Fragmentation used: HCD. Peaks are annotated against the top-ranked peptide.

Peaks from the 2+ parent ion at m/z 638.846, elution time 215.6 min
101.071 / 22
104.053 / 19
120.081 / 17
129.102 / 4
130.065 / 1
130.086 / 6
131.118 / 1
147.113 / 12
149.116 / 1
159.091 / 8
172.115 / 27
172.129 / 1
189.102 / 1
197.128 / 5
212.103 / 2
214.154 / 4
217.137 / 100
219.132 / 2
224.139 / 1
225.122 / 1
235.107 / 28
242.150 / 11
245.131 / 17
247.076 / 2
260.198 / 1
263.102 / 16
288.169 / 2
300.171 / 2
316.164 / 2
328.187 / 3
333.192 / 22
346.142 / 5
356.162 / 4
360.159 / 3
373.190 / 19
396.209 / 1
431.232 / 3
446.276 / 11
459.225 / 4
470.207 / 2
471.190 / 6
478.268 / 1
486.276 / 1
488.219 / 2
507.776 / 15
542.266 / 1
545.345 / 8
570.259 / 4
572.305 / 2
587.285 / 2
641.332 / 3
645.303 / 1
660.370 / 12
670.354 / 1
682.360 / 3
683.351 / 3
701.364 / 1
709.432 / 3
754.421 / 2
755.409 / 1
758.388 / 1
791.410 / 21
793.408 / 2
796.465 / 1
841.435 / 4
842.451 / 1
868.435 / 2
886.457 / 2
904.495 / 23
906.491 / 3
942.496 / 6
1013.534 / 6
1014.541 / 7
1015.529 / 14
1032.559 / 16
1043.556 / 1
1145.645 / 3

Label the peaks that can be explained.
147.113 -> y1 +K, 333.192 -> y2 +W, 446.276 -> y3 +L, 545.345 -> y4 +V, 660.370 -> y5 +D, 791.410 -> y6 +M, 396.209 -> y6 2+, 904.495 -> y7 +L, 1032.559 -> y8 +Q, 1145.645 -> y9 +I, 245.131 -> b2 +MI, 373.190 -> b3 +Q, 486.276 -> b4 +L, 129.102 -> y1-H2O, 130.086 -> y1-NH3, 316.164 -> y2-NH3, 1014.541 -> y8-H2O, 1015.529 -> y8-NH3, 507.776 -> y8-H2O 2+, 356.162 -> b3-NH3, 217.137 -> a2, 214.154 -> internal IQ-CO, 242.150 -> internal IQ, 247.076 -> internal MD, 300.171 -> internal LW, 328.187 -> internal DVL, 346.142 -> internal MDV, 360.159 -> internal LMD, 459.225 -> internal LMDV, 488.219 -> internal QLMD, 101.071 -> imm(Q), 104.053 -> imm(M), 159.091 -> imm(W)

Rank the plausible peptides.
1. MIQLMDVLWK 99%

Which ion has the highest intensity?
For m/z 217.137, the assignment is a2: the first 2 residues (MI), charge 1+, minus CO.